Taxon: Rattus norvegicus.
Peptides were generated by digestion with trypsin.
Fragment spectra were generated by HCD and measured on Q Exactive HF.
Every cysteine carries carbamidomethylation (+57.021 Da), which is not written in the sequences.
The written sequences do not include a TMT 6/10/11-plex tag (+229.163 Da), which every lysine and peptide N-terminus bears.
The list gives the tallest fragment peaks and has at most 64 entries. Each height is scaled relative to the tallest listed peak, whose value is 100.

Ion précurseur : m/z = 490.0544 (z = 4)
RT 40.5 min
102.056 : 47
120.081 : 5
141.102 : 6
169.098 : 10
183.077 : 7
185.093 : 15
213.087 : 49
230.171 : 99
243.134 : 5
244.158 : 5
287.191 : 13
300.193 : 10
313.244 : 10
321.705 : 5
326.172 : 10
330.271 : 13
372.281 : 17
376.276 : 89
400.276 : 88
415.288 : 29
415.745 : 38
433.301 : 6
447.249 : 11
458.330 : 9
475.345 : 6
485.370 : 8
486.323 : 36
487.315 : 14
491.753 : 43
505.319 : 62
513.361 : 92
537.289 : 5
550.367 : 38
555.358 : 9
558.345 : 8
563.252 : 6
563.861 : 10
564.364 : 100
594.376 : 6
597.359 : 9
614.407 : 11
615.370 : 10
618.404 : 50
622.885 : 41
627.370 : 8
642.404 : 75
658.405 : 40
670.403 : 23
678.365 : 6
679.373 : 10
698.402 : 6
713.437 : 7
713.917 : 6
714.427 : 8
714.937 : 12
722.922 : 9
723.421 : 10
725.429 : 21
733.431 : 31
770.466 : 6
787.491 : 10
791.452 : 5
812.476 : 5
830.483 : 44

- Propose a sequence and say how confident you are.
  GLLEAGKPDLEK
Confidence in the match: 99%

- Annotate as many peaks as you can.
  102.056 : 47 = imm. E
120.081 : 5 = unknown
141.102 : 6 = unknown
169.098 : 10 = unknown
183.077 : 7 = unknown
185.093 : 15 = PD-CO internal
213.087 : 49 = PD internal
230.171 : 99 = cleaved tag
243.134 : 5 = LE internal
244.158 : 5 = y2-H2O 2+
287.191 : 13 = b1
300.193 : 10 = unknown
313.244 : 10 = unknown
321.705 : 5 = unknown
326.172 : 10 = PDL internal
330.271 : 13 = unknown
372.281 : 17 = a2
376.276 : 89 = y1
400.276 : 88 = b2
415.288 : 29 = GK internal
415.745 : 38 = y5 2+
433.301 : 6 = unknown
447.249 : 11 = unknown
458.330 : 9 = unknown
475.345 : 6 = unknown
485.370 : 8 = a3
486.323 : 36 = AGK internal
487.315 : 14 = unknown
491.753 : 43 = unknown
505.319 : 62 = y2
513.361 : 92 = b3
537.289 : 5 = unknown
550.367 : 38 = unknown
555.358 : 9 = b7-H2O 2+
558.345 : 8 = unknown
563.252 : 6 = unknown
563.861 : 10 = unknown
564.364 : 100 = b7 2+
594.376 : 6 = y6 2+
597.359 : 9 = unknown
614.407 : 11 = a4
615.370 : 10 = EAGK internal
618.404 : 50 = y3
622.885 : 41 = y7 2+
627.370 : 8 = GKPD internal
642.404 : 75 = b4
658.405 : 40 = y8 2+
670.403 : 23 = b9 2+
678.365 : 6 = unknown
679.373 : 10 = unknown
698.402 : 6 = unknown
713.437 : 7 = b5
713.917 : 6 = y9-H2O 2+
714.427 : 8 = unknown
714.937 : 12 = unknown
722.922 : 9 = y9 2+
723.421 : 10 = y9 2+ isotope
725.429 : 21 = unknown
733.431 : 31 = y4
770.466 : 6 = b6
787.491 : 10 = unknown
791.452 : 5 = unknown
812.476 : 5 = y5-H2O
830.483 : 44 = y5

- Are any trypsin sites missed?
  Zero missed sites.

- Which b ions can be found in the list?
  b1, b2, b3, b4, b5, b6, b7 and b9.

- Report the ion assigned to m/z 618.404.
  m/z 618.404 represents y3, namely the last 3 residues (LEK), charge 1+.

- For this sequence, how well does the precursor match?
  The deviation from the calculated m/z of 490.0539 is +1.1 ppm.